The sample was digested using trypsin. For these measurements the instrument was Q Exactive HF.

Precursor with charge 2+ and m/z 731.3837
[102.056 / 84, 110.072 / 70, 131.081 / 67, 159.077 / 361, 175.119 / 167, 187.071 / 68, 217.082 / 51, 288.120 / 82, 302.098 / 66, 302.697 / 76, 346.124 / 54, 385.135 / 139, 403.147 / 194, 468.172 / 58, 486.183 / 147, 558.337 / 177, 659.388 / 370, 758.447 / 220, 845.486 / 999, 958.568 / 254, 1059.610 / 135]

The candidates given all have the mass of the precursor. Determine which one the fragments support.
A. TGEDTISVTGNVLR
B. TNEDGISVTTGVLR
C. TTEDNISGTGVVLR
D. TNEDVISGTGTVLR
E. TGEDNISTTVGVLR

TGEDTISVTGNVLR, candidate A. Matched b and y ions per candidate: 10 for A, 1 for B, 1 for C, 1 for D and 5 for E.

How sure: very strong, 99%
Peak identities: [(102.056, "E immonium"), (131.081, "a2"), (159.077, "b2"), (175.119, "y1"), (187.071, "internal GE"), (217.082, "internal DT"), (288.120, "b3"), (302.098, "internal GED"), (346.124, "internal EDT"), (385.135, "b4-18"), (403.147, "b4"), (486.183, "b5-18"), (558.337, "y5"), (659.388, "y6"), (758.447, "y7"), (845.486, "y8"), (958.568, "y9"), (1059.610, "y10")]